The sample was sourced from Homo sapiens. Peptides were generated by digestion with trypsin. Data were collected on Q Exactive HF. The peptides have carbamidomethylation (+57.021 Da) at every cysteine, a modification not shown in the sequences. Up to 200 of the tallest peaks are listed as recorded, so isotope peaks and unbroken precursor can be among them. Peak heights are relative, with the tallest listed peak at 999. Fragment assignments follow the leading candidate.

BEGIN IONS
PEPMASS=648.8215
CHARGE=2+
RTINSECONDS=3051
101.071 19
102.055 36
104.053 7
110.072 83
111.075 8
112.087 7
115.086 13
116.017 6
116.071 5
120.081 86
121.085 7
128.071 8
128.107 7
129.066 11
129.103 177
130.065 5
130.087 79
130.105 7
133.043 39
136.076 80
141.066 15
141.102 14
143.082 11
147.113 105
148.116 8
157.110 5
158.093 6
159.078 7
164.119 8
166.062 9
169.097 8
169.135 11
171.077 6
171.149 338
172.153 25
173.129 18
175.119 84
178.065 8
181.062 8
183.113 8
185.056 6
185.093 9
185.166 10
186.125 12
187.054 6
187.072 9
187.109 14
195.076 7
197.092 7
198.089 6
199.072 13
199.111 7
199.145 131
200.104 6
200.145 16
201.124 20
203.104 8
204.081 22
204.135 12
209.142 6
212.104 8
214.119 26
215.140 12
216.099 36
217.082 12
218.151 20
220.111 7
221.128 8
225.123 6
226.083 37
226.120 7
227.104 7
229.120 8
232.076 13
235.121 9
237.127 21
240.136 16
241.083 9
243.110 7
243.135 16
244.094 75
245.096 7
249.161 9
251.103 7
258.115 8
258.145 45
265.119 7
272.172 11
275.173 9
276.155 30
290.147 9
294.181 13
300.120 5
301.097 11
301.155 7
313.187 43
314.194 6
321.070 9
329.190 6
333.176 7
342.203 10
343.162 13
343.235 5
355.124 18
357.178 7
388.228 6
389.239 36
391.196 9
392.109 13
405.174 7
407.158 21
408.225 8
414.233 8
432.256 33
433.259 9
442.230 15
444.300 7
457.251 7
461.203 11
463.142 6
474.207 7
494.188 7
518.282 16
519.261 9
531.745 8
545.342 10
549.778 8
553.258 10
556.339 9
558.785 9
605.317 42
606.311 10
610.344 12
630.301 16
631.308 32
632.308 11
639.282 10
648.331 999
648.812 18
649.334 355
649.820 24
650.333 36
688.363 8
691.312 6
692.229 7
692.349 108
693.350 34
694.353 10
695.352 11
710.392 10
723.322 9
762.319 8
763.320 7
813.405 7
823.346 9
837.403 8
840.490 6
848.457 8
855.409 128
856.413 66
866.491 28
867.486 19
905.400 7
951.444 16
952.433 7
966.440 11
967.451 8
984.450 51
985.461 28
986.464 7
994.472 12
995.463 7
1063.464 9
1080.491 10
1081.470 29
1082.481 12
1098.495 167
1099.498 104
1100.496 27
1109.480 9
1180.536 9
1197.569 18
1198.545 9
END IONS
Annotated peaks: 147.113 is y1 +K, 276.155 is y2 +E, 389.239 is y3 +L, 518.282 is y4 +E, 605.317 is y5 +S, 692.349 is y6 +S, 855.409 is y7 +Y, 984.450 is y8 +E, 1098.495 is y9 +N, 1197.569 is y10 +V, 199.145 is b2 +VV, 313.187 is b3 +N, 442.230 is b4 +E, 129.103 is y1-H2O, 130.087 is y1-NH3, 258.145 is y2-H2O, 837.403 is y7-H2O, 966.440 is y8-H2O, 1080.491 is y9-H2O, 1081.470 is y9-NH3, 1180.536 is y10-NH3, 171.149 is a2, 414.233 is a4, 186.125 is int VN-CO, 199.072 is int SE-H2O, 214.119 is int VN, 215.140 is int EL-CO, 216.099 is int NE-CO, 217.082 is int SE, 225.123 is int EL-H2O, 226.083 is int NE-H2O, 243.135 is int EL, 244.094 is int NE, 251.103 is int YS, 343.162 is int VNE, 407.158 is int NEY, 494.188 is int NEYS, 102.055 is Imm-E, 136.076 is Imm-Y, 130.105 is y1-H2O M+1, 148.116 is y1 M+1, 172.153 is a2 M+1, 245.096 is int NE M+1, 314.194 is b3 M+1, 693.350 is y6 M+1, 694.353 is y6 M+2, 856.413 is y7 M+1, 967.451 is y8-H2O M+1, 985.461 is y8 M+1, 986.464 is y8 M+2, 1082.481 is y9-NH3 M+1, 1099.498 is y9 M+1, 1100.496 is y9 M+2
Candidate sequences:
1. VVNEYSSELEK (confident, 99%)
Modified residues: none
Molecular formula: C56H89N13O22
Matched intensity: 45%
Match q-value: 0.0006
Source protein: Fibrinogen beta chain (FGB, P02675)
Position in protein: 168-178
Taxon: Homo sapiens
Specificity: one end was not made by the enzyme